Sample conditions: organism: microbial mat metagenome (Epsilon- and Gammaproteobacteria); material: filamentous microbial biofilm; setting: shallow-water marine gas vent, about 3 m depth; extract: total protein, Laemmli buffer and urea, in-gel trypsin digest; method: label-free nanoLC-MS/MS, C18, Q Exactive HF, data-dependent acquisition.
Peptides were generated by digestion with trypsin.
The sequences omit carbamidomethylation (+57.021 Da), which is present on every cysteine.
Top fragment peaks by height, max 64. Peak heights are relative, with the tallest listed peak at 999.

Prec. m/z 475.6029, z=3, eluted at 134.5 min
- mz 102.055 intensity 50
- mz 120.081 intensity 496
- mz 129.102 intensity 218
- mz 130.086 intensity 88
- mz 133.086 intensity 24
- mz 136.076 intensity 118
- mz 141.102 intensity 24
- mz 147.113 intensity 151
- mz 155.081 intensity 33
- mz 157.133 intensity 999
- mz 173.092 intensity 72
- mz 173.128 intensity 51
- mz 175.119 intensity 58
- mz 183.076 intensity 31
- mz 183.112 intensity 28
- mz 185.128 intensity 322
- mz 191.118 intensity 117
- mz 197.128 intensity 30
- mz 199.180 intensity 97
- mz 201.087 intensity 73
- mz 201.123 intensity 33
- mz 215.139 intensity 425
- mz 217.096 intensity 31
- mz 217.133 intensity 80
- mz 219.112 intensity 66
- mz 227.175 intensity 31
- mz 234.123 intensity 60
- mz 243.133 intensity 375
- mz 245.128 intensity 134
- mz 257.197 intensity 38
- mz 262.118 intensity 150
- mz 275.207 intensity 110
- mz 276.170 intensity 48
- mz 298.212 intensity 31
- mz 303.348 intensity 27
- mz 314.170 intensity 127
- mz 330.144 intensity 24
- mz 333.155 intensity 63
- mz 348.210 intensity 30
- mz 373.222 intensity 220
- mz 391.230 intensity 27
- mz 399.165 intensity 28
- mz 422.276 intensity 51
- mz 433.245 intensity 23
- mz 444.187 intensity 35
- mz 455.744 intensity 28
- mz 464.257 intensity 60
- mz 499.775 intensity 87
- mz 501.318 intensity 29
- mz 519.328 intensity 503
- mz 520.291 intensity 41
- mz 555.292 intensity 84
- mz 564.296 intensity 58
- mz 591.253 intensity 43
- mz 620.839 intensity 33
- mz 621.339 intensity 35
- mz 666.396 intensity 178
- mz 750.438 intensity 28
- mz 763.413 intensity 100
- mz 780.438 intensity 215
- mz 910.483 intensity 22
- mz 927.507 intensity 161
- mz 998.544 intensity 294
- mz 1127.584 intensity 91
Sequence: ALLEAFNFPFKK
Assignment confidence: high, 99%
Modifications: none
Intensity explained: 91%
Bond coverage: 10 of 11
What each peak is: 102.06 [immonium E], 120.08 [immonium F], 129.10 [y1-H2O], 130.09 [y1-NH3], 147.11 [y1], 157.13 [a2], 173.09 [EA-CO internal], 183.08 [EA-H2O internal], 185.13 [b2], 191.12 [AF-CO internal], 199.18 [LL-CO internal], 201.09 [EA internal], 215.14 [LE-CO internal], 217.13 [FP-CO internal], 219.11 [AF internal], 227.18 [LL internal], 234.12 [FN-CO internal], 243.13 [LE internal], 245.13 [FP internal], 257.20 [y2-H2O], 262.12 [FN internal], 275.21 [y2], 276.17 [FK internal], 298.21 [b3], 314.17 [LEA internal], 333.16 [AFN internal], 373.22 [PFK internal], 422.28 [y3], 455.74 [y7-NH3^2+], 464.26 [y7^2+], 499.78 [y8^2+], 501.32 [y4-H2O], 519.33 [y4], 520.29 [FPFK internal], 555.29 [y9-H2O^2+], 564.30 [y9^2+], 620.84 [y10^2+], 621.34 [y10^2+ 13C], 666.40 [y5], 763.41 [y6-NH3], 780.44 [y6], 910.48 [y7-NH3], 927.51 [y7], 998.54 [y8], 1127.58 [y9]